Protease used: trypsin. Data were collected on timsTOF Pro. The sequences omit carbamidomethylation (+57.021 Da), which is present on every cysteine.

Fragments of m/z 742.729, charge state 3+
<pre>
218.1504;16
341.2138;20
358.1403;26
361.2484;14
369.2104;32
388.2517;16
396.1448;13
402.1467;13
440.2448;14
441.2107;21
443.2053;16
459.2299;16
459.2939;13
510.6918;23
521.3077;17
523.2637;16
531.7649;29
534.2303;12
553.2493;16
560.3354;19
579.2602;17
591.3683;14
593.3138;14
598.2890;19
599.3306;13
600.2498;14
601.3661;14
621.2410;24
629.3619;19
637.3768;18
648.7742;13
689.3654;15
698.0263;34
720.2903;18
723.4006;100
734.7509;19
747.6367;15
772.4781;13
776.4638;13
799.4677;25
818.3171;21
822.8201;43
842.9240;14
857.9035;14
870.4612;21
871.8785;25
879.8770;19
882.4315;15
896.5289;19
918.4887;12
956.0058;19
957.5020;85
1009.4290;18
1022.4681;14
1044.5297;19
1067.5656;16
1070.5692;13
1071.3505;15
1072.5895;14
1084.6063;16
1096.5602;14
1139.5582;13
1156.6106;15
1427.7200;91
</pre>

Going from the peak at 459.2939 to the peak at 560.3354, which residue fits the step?
Delta = 101.0415; match: threonine (T) (residue mass 101.0477).

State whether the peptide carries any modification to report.
The answer is no.

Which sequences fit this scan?
IFPTAVGLPMELSFYTAAVAK, probable, 90%

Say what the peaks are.
218.1504 [y2], 388.2517 [y4], 459.2939 [y5], 560.3354 [y6], 723.4006 [y7], 870.4612 [y8], 957.5020 [y9], 1070.5692 [y10], 1427.7200 [y13], 629.3619 [b6], 799.4677 [b8], 896.5289 [b9], 1156.6106 [b11], 601.3661 [a6], 358.1403 [internal-PME], 369.2104 [internal-PTAV]

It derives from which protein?
Vitellogenin (LOC100136426, A0A1S3P927, Salmo salar), residues 791 to 811; number of other genes with the same peptide: 1.